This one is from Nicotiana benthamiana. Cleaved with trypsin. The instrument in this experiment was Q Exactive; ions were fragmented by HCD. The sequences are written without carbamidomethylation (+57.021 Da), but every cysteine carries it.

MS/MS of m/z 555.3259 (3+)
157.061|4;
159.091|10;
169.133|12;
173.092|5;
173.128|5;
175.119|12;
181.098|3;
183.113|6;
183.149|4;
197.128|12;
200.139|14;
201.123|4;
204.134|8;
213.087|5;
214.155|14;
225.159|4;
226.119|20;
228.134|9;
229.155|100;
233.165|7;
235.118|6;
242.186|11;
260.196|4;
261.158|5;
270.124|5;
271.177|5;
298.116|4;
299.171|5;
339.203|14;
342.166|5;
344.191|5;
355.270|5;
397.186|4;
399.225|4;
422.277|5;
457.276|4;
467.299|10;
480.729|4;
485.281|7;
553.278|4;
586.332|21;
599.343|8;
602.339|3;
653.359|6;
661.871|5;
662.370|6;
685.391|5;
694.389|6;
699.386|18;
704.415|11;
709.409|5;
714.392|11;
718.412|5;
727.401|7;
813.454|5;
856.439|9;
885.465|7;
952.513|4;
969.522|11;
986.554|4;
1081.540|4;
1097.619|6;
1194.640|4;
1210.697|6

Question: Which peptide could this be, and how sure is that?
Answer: LKLEDGAELKPQIPL - 99%

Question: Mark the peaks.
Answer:
| m/z | ion |
|---|---|
| 229.155 | y2 |
| 242.186 | b2 |
| 355.270 | b3 |
| 599.343 | b5 |
| 727.401 | b7 |
| 856.439 | b8 |
| 969.522 | b9 |
| 1097.619 | b10 |
| 661.871 | b12²⁺ |
| 718.412 | b13²⁺ |
| 225.159 | b2-NH3 |
| 169.133 | b3-H2O²⁺ |
| 653.359 | b12-NH3²⁺ |
| 709.409 | b13-H2O²⁺ |
| 339.203 | internal-PQI |
| 467.299 | internal-LKPQ |
| 662.370 | b12²⁺ iso1 |

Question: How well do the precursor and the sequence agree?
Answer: The calculated m/z equals 555.3258; accordingly, the error equals +0.1 ppm.

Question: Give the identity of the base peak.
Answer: The peak at m/z 229.155 is y2: the last 2 residues (PL), charge 1+.